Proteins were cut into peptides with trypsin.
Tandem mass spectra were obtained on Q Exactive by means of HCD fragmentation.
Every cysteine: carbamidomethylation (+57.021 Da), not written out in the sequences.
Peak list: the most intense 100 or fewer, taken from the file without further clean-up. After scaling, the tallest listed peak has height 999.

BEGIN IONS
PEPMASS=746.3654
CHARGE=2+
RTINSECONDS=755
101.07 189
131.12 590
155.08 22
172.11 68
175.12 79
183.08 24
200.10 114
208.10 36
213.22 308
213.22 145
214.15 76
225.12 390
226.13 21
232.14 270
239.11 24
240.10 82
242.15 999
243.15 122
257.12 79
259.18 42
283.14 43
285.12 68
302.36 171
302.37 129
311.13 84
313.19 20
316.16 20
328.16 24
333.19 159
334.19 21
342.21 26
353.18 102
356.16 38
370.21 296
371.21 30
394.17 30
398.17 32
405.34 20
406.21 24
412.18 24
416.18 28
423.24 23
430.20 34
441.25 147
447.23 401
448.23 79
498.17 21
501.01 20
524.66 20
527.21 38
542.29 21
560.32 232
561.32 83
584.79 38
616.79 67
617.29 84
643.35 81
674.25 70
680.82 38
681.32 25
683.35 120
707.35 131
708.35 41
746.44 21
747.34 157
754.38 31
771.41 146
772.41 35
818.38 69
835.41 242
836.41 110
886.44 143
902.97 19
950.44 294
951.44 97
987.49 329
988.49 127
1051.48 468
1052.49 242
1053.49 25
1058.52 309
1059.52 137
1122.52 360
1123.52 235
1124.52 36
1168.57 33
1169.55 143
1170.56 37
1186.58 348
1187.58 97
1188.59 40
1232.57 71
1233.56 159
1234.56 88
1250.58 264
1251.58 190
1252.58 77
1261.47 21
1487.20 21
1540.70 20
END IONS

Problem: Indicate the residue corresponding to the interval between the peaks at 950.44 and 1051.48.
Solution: The two peaks differ by 101.04; this matches threonine (T), residue mass 101.05.

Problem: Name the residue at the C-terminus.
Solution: Arginine (R)

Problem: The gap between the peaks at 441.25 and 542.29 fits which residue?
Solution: The gap is 101.04, which matches threonine (T), residue mass 101.05.

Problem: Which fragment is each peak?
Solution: y(1) +R 175.12 | y(2) +G 232.14 | y(3) +T 333.19 | y(4) +N 447.23 | y(5) +I 560.32 | y(6) +M[+15.9949] 707.35 | y(7) +Q 835.41 | y(8) +D 950.44 | y(9) +T 1051.48 | y(10) +A 1122.52 | y(11) +Q 1250.58 | b(2) +LQ 242.15 | b(3) +Q 370.21 | b(4) +A 441.25 | b(5) +T 542.29 | y(3)-NH3 316.16 | y(4)-NH3 430.20 | y(6)-CH4SO 643.35 | y(7)-CH4SO 771.41 | y(7)-NH3 818.38 | y(8)-CH4SO 886.44 | y(9)-CH4SO 987.49 | y(10)-CH4SO 1058.52 | y(11)-CH4SO 1186.58 | y(11)-H2O 1232.57 | y(11)-NH3 1233.56 | y(11)-H2O^2+ 616.79 | y(12)-H2O^2+ 680.82 | b(2)-NH3 225.12 | b(3)-NH3 353.18 | b(4)-H2O 423.24 | a(2) 214.15 | a(3) 342.21 | internal QA-CO 172.11 | internal QA 200.10 | internal QQ 257.12 | internal QQA 328.16 | internal QATD 416.18 | Q immonium 101.07 | b(2)-NH3 isotope 226.13 | b(2) isotope 243.15 | y(3) isotope 334.19 | b(3) isotope 371.21 | y(4) isotope 448.23 | y(5) isotope 561.32 | y(11)-H2O^2+ isotope 617.29 | y(12)-H2O^2+ isotope 681.32 | y(6) isotope 708.35 | y(7)-CH4SO isotope 772.41 | y(7) isotope 836.41 | y(8) isotope 951.44 | y(9)-CH4SO isotope 988.49 | y(9) isotope 1052.49 | y(9) 2nd isotope 1053.49 | y(10)-CH4SO isotope 1059.52 | y(10) isotope 1123.52 | y(10) 2nd isotope 1124.52 | y(11)-CH4SO isotope 1187.58 | y(11)-CH4SO 2nd isotope 1188.59 | y(11)-NH3 isotope 1234.56 | y(11) isotope 1251.58 | y(11) 2nd isotope 1252.58

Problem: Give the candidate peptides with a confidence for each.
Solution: {"LQQATDQM[+15.9949]INTGR": "99%"}

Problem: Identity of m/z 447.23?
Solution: The ion y(4) gives the peak at m/z 447.23; it corresponds to the last 4 residues (NTGR), charge 1+.